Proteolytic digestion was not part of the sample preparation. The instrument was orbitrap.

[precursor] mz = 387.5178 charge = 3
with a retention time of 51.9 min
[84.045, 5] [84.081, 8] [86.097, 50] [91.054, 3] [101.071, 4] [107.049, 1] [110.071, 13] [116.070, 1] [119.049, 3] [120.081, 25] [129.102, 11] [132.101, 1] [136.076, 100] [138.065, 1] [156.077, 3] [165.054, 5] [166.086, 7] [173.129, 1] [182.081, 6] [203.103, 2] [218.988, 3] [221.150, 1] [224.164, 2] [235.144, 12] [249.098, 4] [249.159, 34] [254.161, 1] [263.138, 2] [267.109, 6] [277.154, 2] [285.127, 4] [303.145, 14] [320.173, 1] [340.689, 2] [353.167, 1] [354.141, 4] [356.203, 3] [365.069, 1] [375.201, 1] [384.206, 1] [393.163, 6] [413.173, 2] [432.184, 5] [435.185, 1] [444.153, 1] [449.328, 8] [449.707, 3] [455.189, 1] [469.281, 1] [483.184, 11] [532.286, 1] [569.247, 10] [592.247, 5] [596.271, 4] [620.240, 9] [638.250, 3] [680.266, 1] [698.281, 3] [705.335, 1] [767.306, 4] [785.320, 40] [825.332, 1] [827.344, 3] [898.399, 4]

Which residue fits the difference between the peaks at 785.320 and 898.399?
The residue mass of leucine or isoleucine (L/I) is 113.084, which matches the gap of 113.079.

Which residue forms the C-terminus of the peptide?
Phenylalanine, symbol F.

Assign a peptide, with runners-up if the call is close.
VYISEHEHF (0.99)

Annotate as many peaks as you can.
84.045 [Imm-E-H2O] | 86.097 [Imm-L/I] | 110.071 [Imm-H] | 120.081 [Imm-F] | 136.076 [Imm-Y] | 166.086 [y1] | 235.144 [a2] | 249.098 [int. EH-H2O] | 249.159 [int. YI-CO] | 263.138 [b2] | 267.109 [int. EH] | 277.154 [int. YI] | 285.127 [y4^2] | 303.145 [y2] | 354.141 [int. SEH] | 393.163 [y6^2] | 432.184 [y3] | 449.707 [y7^2] | 483.184 [int. SEHE] | 569.247 [y4] | 680.266 [y5-H2O] | 698.281 [y5] | 767.306 [y6-H2O] | 785.320 [y6] | 898.399 [y7]